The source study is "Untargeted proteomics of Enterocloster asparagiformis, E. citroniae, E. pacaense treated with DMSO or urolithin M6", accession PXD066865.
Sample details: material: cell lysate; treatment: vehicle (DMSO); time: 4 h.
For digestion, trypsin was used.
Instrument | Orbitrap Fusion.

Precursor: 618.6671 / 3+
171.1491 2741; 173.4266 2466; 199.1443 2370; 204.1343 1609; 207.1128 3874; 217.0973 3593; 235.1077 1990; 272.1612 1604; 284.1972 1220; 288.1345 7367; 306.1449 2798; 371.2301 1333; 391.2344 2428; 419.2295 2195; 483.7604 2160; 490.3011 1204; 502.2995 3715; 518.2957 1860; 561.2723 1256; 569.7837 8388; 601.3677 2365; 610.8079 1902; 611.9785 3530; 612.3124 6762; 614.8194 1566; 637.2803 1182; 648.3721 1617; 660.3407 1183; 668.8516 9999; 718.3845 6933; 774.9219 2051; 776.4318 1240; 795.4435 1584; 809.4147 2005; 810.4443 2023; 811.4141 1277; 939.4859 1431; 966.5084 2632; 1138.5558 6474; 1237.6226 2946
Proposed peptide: FSALVVVGDGNGHVGAGLGK [confident, 99%]
Modifications: none | Molecular formula: C82H132N24O25 | Theoretical neutral mass: 1852.9795 Da | Matched intensity: 80% | Cleavages seen: 11 of 19 | Observed mass: 1852.979 Da
Fragment ions: int VV-CO (171.1491), int VV (199.1443), y2+ (204.1343), a2+ (207.1128), b2-H2O+ (217.0973), b2+ (235.1077), int SAL (272.1612), int ALV (284.1972), b3-H2O+ (288.1345), b3+ (306.1449), int SALV (371.2301), a4+ (391.2344), b4+ (419.2295), y11++ (483.7604), a5+ (490.3011), y6+ (502.2995), b5+ (518.2957), y13-NH3++ (561.2723), y13++ (569.7837), y7+ (601.3677), y14-NH3++ (610.8079), y15-NH3++ (660.3407), y15++ (668.8516), y16++ (718.3845), y17++ (774.9219), y9+ (795.4435), y18++ (810.4443), y11+ (966.5084), y13+ (1138.5558), y14+ (1237.6226)